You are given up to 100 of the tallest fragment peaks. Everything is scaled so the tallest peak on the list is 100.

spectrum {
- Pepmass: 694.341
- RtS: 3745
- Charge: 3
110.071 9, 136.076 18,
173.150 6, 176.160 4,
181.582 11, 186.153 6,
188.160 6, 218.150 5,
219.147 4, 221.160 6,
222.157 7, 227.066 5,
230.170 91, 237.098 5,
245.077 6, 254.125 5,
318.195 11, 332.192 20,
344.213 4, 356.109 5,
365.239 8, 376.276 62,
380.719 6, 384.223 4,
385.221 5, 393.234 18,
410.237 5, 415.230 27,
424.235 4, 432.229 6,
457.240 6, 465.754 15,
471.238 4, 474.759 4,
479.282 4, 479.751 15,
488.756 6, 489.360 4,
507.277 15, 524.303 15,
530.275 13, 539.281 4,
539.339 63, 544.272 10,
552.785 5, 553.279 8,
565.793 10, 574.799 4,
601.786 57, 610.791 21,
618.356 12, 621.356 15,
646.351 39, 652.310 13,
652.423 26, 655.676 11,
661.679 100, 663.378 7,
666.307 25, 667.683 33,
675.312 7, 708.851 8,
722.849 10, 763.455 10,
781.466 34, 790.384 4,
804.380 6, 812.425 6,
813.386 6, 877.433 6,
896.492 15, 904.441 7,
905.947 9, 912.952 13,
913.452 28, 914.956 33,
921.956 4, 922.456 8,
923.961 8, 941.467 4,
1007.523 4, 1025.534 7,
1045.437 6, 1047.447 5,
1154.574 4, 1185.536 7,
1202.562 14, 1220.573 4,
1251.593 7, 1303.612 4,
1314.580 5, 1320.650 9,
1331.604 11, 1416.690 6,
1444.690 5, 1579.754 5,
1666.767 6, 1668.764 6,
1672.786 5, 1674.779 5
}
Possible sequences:
* (+229.16)-YNRPS(+79.97)EEDELYK(+229.16), probability 0.99
Chemical formula: C83[13C]8H140N19[15N]2O32P | Source protein: Pre-mRNA-splicing factor 38B, putative (PF3D7_1407300, Q8IM21) | Protein positions: 539-550 | Taxon: Plasmodium falciparum | Order not shown by the fragments: none
Peaks accounted for: 136.076 imm(Y), 227.066 int ED-H2O, 230.170 cleaved tag, 245.077 int ED, 332.192 b(3)++, 365.239 a(1), 376.276 y(1), 380.719 b(4)++, 393.234 b(1), 415.230 b(5)-H3PO4++, 479.282 a(2), 479.751 b(6)-H3PO4++, 507.277 b(2), 539.339 y(2), 544.272 b(7)-H3PO4++, 601.786 b(8)-H3PO4++, 646.351 b(3)-NH3, 652.423 y(3), 661.679 precursor-H3PO4+++, 663.378 b(3), 666.307 b(9)-H3PO4++, 722.849 b(10)-H3PO4++, 763.455 y(4)-H2O, 781.466 y(4), 804.380 b(11)-H3PO4++, 896.492 y(5), 1007.523 y(6)-H2O, 1025.534 y(6), 1154.574 y(7), 1202.562 b(8)-H3PO4, 1320.650 y(9)-H3PO4, 1331.604 b(9)-H3PO4, 1444.690 b(10)-H3PO4

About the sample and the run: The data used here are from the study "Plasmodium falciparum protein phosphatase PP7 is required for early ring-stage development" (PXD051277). In terms of species, the sample is from Plasmodium falciparum 3D7. Conditions of this sample: strain: 3D7 DiCre PP7-HA:loxP; material: schizonts (saponin-lysed parasite pellet); medium: RPMI 1640 with Albumax II in human erythrocytes; extract: SMOAC phosphopeptide enrichment, basic reversed-phase fractionation; tmt channels: vehicle (DMSO) vs rapamycin-induced PP7 disruption, 5 each; fraction: fraction 4. Digest: trypsin. The fragmentation method was HCD, and the measurements were made on Orbitrap Eclipse.